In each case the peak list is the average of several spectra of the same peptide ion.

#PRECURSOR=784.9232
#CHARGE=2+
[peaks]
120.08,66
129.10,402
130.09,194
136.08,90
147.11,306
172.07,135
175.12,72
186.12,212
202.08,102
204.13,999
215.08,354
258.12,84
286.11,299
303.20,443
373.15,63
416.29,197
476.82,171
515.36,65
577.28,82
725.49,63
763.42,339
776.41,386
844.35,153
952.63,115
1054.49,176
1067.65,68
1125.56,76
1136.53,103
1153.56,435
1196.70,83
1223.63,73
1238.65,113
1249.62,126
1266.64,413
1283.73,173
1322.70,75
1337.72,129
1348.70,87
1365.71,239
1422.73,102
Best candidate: (+43.01)-GNASEDARPIVLVGK (0.99)
PTMs: carbamylation on the N-terminus; Monoisotopic mass: 1567.8318 Da; Backbone bonds with an ion: 11 of 14; Protein: Cytosol aminopeptidase (pepA, P68767); Residues: 256-270; Organism: Escherichia coli; Residues the ladder does not order: G1-N2, A7-R8, P9-I10
Assigned peaks:
y1-H2O 129.10
y1-NH3 130.09
y1 147.11
y2-H2O 186.12
y2 204.13
b2 215.08
a3 258.12
b3 286.11
y3 303.20
b4 373.15
y4 416.29
y9(2+) 476.82
y5 515.36
b11(2+) 577.28
y7 725.49
prec-NH3(2+) 776.41
b8 844.35
y9 952.63
b10 1054.49
y10 1067.65
a11 1125.56
b11-NH3 1136.53
b11 1153.56
y11 1196.70
a12 1238.65
b12-NH3 1249.62
b12 1266.64
y12 1283.73
a13 1337.72
b13-NH3 1348.70
b13 1365.71
b14 1422.73

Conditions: The sample under study is from Escherichia coli. Fragmentation used: HCD.